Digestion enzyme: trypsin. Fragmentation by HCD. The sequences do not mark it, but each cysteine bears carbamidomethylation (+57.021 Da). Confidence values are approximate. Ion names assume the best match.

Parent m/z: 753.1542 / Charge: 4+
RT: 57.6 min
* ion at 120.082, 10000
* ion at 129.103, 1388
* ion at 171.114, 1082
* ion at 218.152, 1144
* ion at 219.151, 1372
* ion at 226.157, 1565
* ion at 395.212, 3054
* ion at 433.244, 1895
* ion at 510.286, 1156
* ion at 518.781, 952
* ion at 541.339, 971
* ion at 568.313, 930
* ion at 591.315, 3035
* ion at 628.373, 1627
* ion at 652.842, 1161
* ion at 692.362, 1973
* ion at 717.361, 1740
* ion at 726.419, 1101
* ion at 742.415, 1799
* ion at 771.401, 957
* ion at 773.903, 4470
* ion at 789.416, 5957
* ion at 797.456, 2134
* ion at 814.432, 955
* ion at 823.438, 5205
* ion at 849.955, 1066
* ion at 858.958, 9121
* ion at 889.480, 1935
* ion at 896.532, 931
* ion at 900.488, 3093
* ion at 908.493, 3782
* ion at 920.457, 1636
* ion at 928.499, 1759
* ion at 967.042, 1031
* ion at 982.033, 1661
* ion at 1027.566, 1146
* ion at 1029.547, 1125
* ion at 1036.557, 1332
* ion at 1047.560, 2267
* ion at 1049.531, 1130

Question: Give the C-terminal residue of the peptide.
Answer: Residue: lysine (K).

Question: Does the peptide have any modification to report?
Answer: Negative.

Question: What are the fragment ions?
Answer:
  218.15 y2+
  433.24 y4+
  591.32 y6+
  692.36 y7+
  789.42 y8+
  395.21 y8++
  920.46 y9+
  652.84 y12++
  717.36 y13++
  773.90 y14++
  823.44 y15++
  858.96 y16++
  908.49 y17++
  982.03 y18++
  900.49 b10+
  1047.56 b11+
  129.10 y1-H2O+
  771.40 y8-H2O+
  814.43 y15-H2O++
  849.96 y16-H2O++
  568.31 b6-H2O+
  1029.55 b11-H2O+
  171.11 int(VA)
  226.16 int(PK)
  541.34 int(PKTTL)
  628.37 int(PKTTLS)
  120.08 imm(F)

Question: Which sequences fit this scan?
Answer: ASPKTTLSGGFFVAVIERVEMPTSASQAK (prob. 99%)

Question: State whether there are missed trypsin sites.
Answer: 2 in total, after K4 and R18.

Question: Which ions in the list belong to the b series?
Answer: b10 and b11.

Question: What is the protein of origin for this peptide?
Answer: Putative methyltransferase NSUN5C (NSUN5P2, Q63ZY6), residues 223 to 251.